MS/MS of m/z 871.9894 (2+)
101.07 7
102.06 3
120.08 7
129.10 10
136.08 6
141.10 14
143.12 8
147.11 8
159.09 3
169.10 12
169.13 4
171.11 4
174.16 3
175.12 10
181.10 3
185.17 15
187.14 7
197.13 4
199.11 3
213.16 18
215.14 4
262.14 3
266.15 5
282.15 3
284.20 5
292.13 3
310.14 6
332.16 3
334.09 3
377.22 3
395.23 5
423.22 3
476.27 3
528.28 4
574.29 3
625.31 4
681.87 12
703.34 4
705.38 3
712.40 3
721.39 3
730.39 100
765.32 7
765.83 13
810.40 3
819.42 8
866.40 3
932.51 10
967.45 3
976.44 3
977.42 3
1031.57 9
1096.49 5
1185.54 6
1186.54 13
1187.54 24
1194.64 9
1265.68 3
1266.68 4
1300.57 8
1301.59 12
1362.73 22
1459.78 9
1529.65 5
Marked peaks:
147.11	y1
262.14	y2
476.27	y4
705.38	y6
819.42	y7
932.51	y8
1031.57	y9
1194.64	y10
1265.68	y11
1362.73	y12
681.87	y12²⁺
1459.78	y13
730.39	y13²⁺
213.16	b2
284.20	b3
712.40	b7
129.10	y1-H2O
721.39	y13-H2O²⁺
185.17	a2
141.10	AP-CO internal
143.12	VA-CO internal
169.10	AP internal
171.11	VA internal
187.14	TL-CO internal
197.13	TL-H2O internal
215.14	TL internal
266.15	APP internal
332.16	PAY internal
528.28	PPAYV internal
101.07	Q immonium
136.08	Y immonium
1266.68	y11 M+1
Candidate peptides:
* LVAPPAYVLNTQTLDK 0.99
PTMs: none
Chemical formula: C80H131N19O24
Mass error: +1.6 ppm
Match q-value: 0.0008
Precursor neutral mass: 1741.964 Da

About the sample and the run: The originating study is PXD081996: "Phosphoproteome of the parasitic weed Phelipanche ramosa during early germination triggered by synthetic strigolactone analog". The study examines protein phosphorylation changes in conditioned seeds of the root parasitic weed branched broomrape during early germination induced by the synthetic strigolactone analog rac-GR24. Conditioned seeds were treated with GR24 or water for 30 min and 6 h, and peptides before and after phosphopeptide enrichment were profiled. Only one run is deposited here. Conditions of this sample: organism: Phelipanche ramosa; material: seeds. The sample was digested using trypsin. Acquisition details: instrument Orbitrap Exploris 240, fragmentation HCD.